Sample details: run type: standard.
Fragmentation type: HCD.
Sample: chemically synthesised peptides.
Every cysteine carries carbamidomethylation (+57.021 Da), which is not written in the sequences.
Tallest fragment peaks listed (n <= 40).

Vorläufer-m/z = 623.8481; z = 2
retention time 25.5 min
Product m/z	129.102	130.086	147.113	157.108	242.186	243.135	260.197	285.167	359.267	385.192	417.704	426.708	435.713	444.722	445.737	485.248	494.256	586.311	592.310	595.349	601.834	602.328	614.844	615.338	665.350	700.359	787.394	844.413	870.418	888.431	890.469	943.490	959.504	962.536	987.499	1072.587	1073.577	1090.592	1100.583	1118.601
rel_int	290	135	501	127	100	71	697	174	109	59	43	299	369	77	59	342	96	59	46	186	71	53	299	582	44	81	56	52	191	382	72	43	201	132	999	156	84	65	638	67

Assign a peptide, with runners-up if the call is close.
RQPGFNSTVLK
Posterior probability: 99%

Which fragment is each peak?
987.50 (b9), 260.20 (y2), 1100.58 (b10), 615.34 (parent-NH3++), 147.11 (y1), 888.43 (b8), 435.71 (b8-H2O++), 485.25 (b9-H2O++), 614.84 (parent-H2O++), 129.10 (y1-H2O), 959.50 (a9), 870.42 (b8-H2O), 285.17 (b2), 1072.59 (y10-H2O), 130.09 (y1-NH3), 962.54 (y9), 359.27 (y3), 242.19 (y2-H2O), 494.26 (b9++), 1073.58 (y10-NH3), 700.36 (b6), 444.72 (b8++), 1090.59 (y10), 586.31 (b5), 385.19 (b7-H2O++), 787.39 (b7)

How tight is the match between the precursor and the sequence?
By calculation the m/z is 623.8488, which means an error of -1.1 ppm.

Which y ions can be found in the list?
y1, y2, y3, y9 and y10.

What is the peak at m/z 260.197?
The m/z 260.197 peak is y2, meaning the last 2 residues (LK), charge 1+.

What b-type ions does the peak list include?
b2, b5, b6, b7, b8, b9 and b10.